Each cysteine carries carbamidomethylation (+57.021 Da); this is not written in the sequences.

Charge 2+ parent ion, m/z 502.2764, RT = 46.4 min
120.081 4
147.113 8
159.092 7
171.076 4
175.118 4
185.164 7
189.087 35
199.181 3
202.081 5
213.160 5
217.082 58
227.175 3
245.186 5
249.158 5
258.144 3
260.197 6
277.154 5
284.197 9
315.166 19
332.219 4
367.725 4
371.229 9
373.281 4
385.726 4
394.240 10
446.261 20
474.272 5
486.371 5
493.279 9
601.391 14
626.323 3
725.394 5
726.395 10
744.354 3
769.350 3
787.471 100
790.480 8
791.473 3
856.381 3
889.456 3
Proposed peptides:
- SEWDILLK | 99%
Mods: none
Calculated mass: 1002.5386 Da
Precursor error: -0.3 ppm
Bond coverage: 5 of 7
Precursor neutral mass: 1002.538 Da
Stretches of unproven order: S1-E2, D4-I5
Peak annotations:
787.471,y6
217.082,b2
189.087,a2
601.391,y5
394.240,y6^2
147.113,y1
159.092,imm(W)
260.197,y2
373.281,y3
385.726,y6-NH3^2
744.354,b6
227.175,internal IL
199.181,internal IL-CO

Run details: Conditions of this sample: run type: standard. Fragmented using HCD. The peptides are synthetic standards.